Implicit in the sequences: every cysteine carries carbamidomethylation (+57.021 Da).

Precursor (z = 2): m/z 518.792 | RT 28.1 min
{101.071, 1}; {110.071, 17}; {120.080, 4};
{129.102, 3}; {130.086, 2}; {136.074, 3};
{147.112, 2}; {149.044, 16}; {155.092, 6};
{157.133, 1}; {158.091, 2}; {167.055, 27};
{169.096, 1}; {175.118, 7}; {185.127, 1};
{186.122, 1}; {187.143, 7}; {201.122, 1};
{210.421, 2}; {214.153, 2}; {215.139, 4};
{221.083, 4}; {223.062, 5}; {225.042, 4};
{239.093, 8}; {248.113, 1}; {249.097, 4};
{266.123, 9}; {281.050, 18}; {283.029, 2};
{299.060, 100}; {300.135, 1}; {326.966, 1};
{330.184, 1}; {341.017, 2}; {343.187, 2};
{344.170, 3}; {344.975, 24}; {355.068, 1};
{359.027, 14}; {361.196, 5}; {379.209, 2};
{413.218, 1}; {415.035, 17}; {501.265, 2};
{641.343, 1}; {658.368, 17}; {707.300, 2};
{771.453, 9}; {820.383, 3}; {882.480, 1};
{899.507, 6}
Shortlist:
* HQIPAMLAR | confident, 98%
Modified residues: none; Monoisotopic mass: 1035.5648 Da; Precursor neutral mass: 1035.569 Da; Order not shown by the fragments: P4-A8
Ions assigned: imm. Q (101.07); imm. H (110.07); y1-NH3 (158.09); y1 (175.12); b2-H2O (248.11); b2-NH3 (249.10); b2 (266.12); internal-PAM (300.14); b3-H2O (361.20); b3 (379.21); internal-IPAM (413.22); y6-NH3 (641.34); y6 (658.37); y7 (771.45); y8-NH3 (882.48); y8 (899.51)

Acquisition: Proteolysis: trypsin. The mass spectrometer was Q Exactive HF-X.